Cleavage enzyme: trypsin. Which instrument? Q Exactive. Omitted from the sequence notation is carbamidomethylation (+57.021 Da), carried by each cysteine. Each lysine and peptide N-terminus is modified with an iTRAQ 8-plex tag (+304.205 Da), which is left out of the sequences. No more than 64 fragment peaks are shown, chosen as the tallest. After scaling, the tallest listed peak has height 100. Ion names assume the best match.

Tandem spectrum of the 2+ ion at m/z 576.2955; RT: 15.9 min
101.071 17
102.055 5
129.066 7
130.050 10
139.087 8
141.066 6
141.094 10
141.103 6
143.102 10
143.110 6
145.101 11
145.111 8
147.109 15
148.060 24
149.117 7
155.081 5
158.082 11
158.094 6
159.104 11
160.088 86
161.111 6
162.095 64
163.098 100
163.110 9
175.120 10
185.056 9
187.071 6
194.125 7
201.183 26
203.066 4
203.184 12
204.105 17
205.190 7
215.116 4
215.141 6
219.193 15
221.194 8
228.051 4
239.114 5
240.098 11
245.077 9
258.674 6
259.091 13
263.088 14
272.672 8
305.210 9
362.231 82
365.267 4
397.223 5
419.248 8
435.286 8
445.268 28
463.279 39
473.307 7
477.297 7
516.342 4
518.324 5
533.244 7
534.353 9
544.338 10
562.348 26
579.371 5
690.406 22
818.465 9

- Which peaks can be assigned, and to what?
  m/z 148.060: y1 +E
m/z 263.088: y2 +D
m/z 362.231: b1 +G
m/z 463.279: b2 +T
m/z 562.348: b3 +V
m/z 690.406: b4 +Q
m/z 818.465: b5 +Q
m/z 130.050: y1-H2O
m/z 245.077: y2-H2O
m/z 445.268: b2-H2O
m/z 544.338: b3-H2O
m/z 435.286: a2
m/z 534.353: a3
m/z 101.071: immonium Q
m/z 102.055: immonium E
m/z 305.210: intact tag

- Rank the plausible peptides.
  GTVQQADE
ID confidence: confident, 99%

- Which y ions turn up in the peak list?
  y1 and y2.